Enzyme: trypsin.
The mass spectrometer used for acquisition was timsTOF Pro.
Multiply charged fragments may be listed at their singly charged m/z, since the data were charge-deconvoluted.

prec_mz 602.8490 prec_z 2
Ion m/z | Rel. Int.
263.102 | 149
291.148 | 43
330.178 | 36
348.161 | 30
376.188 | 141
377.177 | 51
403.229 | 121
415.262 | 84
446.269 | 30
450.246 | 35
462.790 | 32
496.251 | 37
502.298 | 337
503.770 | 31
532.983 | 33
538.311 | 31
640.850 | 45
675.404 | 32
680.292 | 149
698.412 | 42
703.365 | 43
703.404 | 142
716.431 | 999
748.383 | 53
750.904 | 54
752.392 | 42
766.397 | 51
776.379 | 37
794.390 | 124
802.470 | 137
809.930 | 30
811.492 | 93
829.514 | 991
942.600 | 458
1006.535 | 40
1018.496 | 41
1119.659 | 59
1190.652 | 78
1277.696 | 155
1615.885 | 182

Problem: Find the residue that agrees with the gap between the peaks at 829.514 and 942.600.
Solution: Delta = 113.086; match: leucine or isoleucine (L/I) (residue mass 113.084).

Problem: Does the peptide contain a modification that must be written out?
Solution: Yes. To be listed: hydroxyisobutyrylation on K5.

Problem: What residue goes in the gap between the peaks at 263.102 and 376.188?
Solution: The residue mass of leucine or isoleucine (L/I) is 113.084, which matches the gap of 113.086.

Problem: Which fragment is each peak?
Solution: {"y_3+": 403.229, "y_4+": 502.298, "y_5+": 716.431, "y_6+": 829.514, "y_6++": 415.262, "y_7+": 942.600, "b_2+": 263.102, "b_3+": 376.188, "b_5+": 703.404, "b_6+": 802.470, "y_5-H2O+": 698.412, "a_5+": 675.404}

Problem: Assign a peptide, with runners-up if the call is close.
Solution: DFIIK(+86.04)VIDR
Match confidence: 90%

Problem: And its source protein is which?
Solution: Collagen alpha-1(VI) chain (Col6a1, Q04857), residues 635 to 643.

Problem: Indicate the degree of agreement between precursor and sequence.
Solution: Against the calculated m/z of 602.8504, the error is -2.4 ppm.